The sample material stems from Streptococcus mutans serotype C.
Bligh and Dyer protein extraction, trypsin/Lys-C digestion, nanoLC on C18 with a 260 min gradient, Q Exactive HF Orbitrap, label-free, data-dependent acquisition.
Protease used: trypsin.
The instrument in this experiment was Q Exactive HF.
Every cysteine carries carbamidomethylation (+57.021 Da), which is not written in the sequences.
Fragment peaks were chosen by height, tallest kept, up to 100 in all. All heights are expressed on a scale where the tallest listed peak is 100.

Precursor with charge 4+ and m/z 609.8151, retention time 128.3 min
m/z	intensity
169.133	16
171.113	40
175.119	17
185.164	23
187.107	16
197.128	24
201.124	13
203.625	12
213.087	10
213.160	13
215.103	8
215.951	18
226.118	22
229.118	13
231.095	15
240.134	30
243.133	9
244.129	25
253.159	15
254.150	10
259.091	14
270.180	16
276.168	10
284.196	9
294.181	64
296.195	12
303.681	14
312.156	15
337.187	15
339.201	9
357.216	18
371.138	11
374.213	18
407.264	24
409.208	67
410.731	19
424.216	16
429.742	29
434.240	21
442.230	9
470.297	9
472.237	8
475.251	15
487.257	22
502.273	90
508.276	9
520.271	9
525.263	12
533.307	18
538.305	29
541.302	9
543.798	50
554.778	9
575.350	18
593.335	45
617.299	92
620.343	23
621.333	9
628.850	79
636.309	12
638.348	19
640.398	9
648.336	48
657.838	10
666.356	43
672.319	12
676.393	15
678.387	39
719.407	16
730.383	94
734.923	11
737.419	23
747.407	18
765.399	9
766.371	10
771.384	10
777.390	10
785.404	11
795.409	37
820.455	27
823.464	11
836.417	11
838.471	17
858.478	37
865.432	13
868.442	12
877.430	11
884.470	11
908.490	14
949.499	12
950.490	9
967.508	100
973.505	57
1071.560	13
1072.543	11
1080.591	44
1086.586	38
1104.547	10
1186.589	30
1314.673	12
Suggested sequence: EKPPVDVEEVKDYLEQMLFK
Reliability: confident
PTMs: none
Molecular formula: C111H174N24O35S
Calculated monoisotopic mass: 2435.2294 Da
Intensity explained: 27%
Backbone bonds with an ion: 10 of 19
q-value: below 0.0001
Species: Streptococcus mutans
Observed mass: 2435.231 Da
Fragment assignments:
* 409.208 = internal-PPVD
* 294.181 = y2
* 648.336 = b6-H2O
* 666.356 = b6
* 795.409 = y6
* 1186.589 = y9
* 240.134 = b2-H2O
* 538.305 = y4
* 407.264 = y3
* 434.240 = b4-H2O
* 638.348 = a6
* 747.407 = b7-H2O
* 357.216 = internal-EVK
* 533.307 = b5-H2O
* 312.156 = internal-PVD
* 337.187 = b3-H2O
* 908.490 = y7
* 1071.560 = y8
* 1314.673 = y10
* 877.430 = b8-NH3
* 836.417 = y13++
* 276.168 = y2-H2O
* 657.838 = y10++
* 777.390 = y6-H2O
* 1104.547 = b10-H2O
* 339.201 = internal-EVK-H2O
* 508.276 = internal-PPVDV
* 472.237 = internal-EVKD